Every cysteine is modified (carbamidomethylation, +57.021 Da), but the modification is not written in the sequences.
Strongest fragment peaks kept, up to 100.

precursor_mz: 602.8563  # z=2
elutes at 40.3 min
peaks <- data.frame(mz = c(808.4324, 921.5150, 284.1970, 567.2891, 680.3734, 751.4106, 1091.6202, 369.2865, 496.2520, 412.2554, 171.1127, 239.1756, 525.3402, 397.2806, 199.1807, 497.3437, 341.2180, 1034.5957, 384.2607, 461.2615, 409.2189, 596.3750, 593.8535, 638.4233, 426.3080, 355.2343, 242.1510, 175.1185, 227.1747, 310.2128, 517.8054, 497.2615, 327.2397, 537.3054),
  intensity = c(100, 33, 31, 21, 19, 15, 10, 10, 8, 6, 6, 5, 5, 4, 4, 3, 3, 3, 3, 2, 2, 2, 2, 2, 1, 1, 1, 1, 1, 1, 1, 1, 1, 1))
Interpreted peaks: b2 171.1127, y1 175.1185, internal-LI-CO 199.1807, internal-LI 227.1747, internal-IGA 242.1510, b3 284.1970, internal-GLIG 341.2180, internal-LIGA 355.2343, a4 369.2865, b4 397.2806, y3 409.2189, y9++ 461.2615, y4 496.2520, a6 497.3437, y10++ 517.8054, b6 525.3402, y11-H2O++ 537.3054, y5 567.2891, p-H2O++ 593.8535, b7 638.4233, y6 680.3734, y7 751.4106, y8 808.4324, y9 921.5150, y10 1034.5957, y11 1091.6202
Matches:
1. IGLIGALASYAR | 99%
Error: +0.4 ppm | Explained intensity: 93% | Cleavages seen: 10 of 11 | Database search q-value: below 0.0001 | Taxon: Ferrimicrobium acidiphilum | Stretches of unproven order: Y10-A11

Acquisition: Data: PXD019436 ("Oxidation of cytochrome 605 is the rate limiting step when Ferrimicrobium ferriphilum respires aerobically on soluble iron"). The sample under study is from Ferrimicrobium acidiphilum DSM 19497. Conditions of this sample: strain: DSM 19497; material: cells. Proteins were subjected to digestion with trypsin. The peptide ions were fragmented by HCD; the mass spectrometer was Orbitrap Fusion.